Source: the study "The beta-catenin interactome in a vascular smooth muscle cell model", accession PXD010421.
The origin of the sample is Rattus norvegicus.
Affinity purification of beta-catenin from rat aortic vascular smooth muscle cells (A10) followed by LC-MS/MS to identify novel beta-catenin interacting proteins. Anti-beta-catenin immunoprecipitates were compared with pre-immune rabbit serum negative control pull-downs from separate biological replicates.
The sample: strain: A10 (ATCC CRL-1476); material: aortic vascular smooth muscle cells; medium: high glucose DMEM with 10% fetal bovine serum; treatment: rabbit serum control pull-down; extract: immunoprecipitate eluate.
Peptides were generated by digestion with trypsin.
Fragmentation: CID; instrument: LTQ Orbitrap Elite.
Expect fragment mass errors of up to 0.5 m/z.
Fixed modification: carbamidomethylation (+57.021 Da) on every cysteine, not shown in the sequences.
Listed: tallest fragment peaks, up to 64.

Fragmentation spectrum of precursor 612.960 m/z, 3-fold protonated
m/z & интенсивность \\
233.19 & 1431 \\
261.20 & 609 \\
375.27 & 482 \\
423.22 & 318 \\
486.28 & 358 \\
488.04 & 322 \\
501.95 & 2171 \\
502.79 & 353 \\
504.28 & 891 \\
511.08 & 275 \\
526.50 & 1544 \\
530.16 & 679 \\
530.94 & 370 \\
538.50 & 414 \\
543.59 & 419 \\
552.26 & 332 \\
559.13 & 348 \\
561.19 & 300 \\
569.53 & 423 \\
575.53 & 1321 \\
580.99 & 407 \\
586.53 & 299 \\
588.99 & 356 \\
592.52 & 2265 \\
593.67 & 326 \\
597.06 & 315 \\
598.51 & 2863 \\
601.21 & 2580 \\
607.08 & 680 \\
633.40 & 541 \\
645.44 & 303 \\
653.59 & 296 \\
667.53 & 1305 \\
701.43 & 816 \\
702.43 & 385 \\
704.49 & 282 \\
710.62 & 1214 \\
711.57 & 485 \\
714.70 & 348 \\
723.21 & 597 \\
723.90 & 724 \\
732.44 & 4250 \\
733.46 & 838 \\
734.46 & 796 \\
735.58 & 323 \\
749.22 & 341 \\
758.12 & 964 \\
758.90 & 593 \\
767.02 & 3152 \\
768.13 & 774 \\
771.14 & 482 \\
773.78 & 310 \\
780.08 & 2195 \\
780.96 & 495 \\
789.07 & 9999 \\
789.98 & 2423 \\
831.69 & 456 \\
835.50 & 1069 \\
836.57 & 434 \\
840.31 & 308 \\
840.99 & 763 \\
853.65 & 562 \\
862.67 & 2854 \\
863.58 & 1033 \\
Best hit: LFIGGLSFETTEESLR and a calcium ion in place of two protons (+37.947 Da), position not fixed by the fragments 90%
Fragment ions:
233.19  a2
261.20  b2
375.27  y3
486.28  y4-H2O
501.95  y8^2 or b9^2
504.28  y4
575.53  y9^2
601.21  b6
633.40  y5
667.53  b12^2
732.44  y13^2
780.08  y14-H2O^2
789.07  y14^2
835.50  y7 or b8
862.67  y15^2